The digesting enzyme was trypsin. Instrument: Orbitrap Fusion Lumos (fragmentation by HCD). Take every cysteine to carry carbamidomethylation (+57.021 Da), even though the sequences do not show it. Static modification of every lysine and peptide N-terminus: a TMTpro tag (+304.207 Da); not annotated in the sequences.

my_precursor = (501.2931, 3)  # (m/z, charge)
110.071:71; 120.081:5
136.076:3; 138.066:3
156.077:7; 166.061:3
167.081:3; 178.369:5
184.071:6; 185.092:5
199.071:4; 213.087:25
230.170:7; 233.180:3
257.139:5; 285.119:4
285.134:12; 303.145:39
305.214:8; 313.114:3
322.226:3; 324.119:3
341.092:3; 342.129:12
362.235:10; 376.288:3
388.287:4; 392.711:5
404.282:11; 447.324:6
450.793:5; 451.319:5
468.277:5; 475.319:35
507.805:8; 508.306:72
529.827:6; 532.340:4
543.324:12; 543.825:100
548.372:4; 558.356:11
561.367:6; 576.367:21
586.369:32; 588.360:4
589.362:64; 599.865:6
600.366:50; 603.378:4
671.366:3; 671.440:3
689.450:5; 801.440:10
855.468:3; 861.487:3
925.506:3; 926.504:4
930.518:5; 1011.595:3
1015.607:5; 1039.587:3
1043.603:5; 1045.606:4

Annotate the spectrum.
mz,ion
303.145,y2 +HF
468.277,b1 +Y
450.793,b2 2+ +K
1015.607,b3 +D
508.306,b3 2+
543.825,b4 2+ +A
600.366,b5 2+ +I
285.134,y2-H2O
110.071,imm(H)
120.081,imm(F)
136.076,imm(Y)
305.214,intact tag

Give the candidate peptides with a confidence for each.
YKDAIHF
ID confidence: fairly high, 85%

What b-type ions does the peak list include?
b1, b2, b3, b4 and b5.

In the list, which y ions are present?
y2.

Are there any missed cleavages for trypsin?
missed=1; after K2.